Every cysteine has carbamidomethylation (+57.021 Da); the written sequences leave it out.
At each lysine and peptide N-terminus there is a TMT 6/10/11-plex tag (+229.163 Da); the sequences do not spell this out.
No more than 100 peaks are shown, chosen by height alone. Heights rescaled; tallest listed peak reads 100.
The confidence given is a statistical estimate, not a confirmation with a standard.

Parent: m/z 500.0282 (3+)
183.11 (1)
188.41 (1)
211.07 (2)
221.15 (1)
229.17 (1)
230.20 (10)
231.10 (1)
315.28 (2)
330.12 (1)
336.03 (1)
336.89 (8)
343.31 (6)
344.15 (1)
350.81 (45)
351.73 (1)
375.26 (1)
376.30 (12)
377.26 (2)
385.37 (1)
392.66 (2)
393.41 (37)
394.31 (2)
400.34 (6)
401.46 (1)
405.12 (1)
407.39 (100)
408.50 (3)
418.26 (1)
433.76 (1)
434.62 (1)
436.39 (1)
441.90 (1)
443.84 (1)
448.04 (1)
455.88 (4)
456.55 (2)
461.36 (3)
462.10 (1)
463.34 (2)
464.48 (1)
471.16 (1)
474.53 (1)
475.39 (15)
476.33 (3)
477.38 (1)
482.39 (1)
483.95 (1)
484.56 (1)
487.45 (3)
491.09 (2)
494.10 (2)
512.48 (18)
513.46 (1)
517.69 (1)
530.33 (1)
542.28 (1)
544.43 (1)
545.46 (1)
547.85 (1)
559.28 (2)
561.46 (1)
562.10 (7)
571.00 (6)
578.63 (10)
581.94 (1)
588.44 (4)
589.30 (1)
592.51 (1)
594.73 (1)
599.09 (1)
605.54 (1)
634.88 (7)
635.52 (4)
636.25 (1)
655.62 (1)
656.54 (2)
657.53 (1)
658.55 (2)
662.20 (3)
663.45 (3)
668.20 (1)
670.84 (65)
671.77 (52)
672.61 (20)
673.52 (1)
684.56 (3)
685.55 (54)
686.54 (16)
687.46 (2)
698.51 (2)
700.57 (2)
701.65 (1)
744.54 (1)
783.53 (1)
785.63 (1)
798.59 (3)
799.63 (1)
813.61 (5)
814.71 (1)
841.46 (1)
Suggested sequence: LKIPLVK
Assignment confidence: confident
Other candidates: n/a
Mods: only the fixed ones; Molecular formula: C64[13C]12H135N12[15N]3O14; Mass error: +0.1 ppm; Matched intensity: 50%; Protein: Proliferation marker protein Ki-67 (MKI67, P46013); Protein positions: 2482-2488; Order taken from the database: none
Assignments:
- y1, 376.30
- y2, 475.39
- y3, 588.44
- y4, 685.55
- y5, 798.59
- y6(2+), 578.63
- b2, 700.57
- b2(2+), 350.81
- b3, 813.61
- b3(2+), 407.39
- b4(2+), 455.88
- b5(2+), 512.48
- b6(2+), 562.10
- a1, 315.28
- y1+i, 377.26
- y2+i, 476.33
- y3+i, 589.30
- y4+i, 686.54
- b2+i, 701.65
- y5+i, 799.63
- b3+i, 814.71

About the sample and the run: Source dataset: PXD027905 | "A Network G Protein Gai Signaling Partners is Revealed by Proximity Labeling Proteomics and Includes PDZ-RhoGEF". The origin of the sample is Homo sapiens. The study used BioID2 proximity labeling in intact cells to find proteins that selectively interact with the GTP-bound (active) form of Gαi1. Biotinylated proteins from cells expressing BioID2-tagged Gαi1 constructs, including a constitutively active mutant, were compared by TMT 10-plex quantitative proteomics. All conditions are multiplexed in one pooled, fractionated sample. The digestion used trypsin. Mass spectrometer Orbitrap Fusion, fragmentation CID. Fragment tolerance: 0.5 m/z.